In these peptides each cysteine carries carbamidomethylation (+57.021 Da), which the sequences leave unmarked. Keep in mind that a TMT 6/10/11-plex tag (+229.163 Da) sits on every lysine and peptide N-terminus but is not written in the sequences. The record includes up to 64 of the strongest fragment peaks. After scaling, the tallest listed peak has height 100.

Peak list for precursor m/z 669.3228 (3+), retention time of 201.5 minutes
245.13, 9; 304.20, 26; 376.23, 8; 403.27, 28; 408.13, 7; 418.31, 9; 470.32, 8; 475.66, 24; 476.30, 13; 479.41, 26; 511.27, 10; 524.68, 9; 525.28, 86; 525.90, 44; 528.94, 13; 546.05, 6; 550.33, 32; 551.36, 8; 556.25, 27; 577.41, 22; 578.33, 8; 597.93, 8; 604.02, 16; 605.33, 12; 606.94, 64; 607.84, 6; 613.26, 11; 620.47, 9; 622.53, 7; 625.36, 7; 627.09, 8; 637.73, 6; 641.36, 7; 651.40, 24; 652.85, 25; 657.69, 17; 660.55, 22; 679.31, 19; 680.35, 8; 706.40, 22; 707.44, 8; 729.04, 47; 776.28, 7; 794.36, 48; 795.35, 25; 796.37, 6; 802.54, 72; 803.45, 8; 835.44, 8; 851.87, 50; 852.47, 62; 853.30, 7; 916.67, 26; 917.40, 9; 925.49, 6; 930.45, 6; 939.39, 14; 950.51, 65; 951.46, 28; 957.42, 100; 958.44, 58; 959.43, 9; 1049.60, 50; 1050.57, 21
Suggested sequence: TFVQ[Deamidated]EDVYDEFVER [95%]
Calculated mass: 2004.9519 Da
Error: -2.7 ppm
Backbone bonds with an ion: 11 of 13
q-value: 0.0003
Source protein: Aldehyde dehydrogenase, mitochondrial (Aldh2, P11884)
Protein positions: 327-340
Protein's organism: Rattus norvegicus
Measured neutral mass: 2004.947 Da
Assignments:
  304.20 y2 +ER
  403.27 y3 +V
  550.33 y4 +F
  679.31 y5 +E
  794.36 y6 +D
  957.42 y7 +Y
  479.41 y7^2+
  528.94 y8^2+ +V
  577.41 b3 +TFV
  706.40 b4 +Q[Deamidated]
  835.44 b5 +E
  950.51 b6 +D
  1049.60 b7 +V
  525.28 b7^2+
  606.94 b8^2+ +Y
  729.04 b10^2+ +DE
  802.54 b11^2+ +F
  851.87 b12^2+ +V
  916.67 b13^2+ +E
  470.32 y7-H2O^2+
  597.93 b8-H2O^2+
  551.36 y4 13C
  578.33 b3 13C
  680.35 y5 13C
  707.44 b4 13C
  795.35 y6 13C
  951.46 b6 13C
  958.44 y7 13C
  1050.57 b7 13C

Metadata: The specimen is from Rattus norvegicus. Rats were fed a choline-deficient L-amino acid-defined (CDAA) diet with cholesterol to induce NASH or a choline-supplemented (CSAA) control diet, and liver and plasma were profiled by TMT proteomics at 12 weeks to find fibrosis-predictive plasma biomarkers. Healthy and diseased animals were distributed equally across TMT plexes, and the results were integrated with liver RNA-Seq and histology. Sample details: strain: Han Wistar (RjHan:WI); time: 12 weeks on diet; diet: CDAA and CSAA animals mixed in one TMT plex. Proteolytic enzyme: trypsin. Measured on Orbitrap Fusion Lumos (CID). The fragment scans are low resolution (about ±0.5 m/z).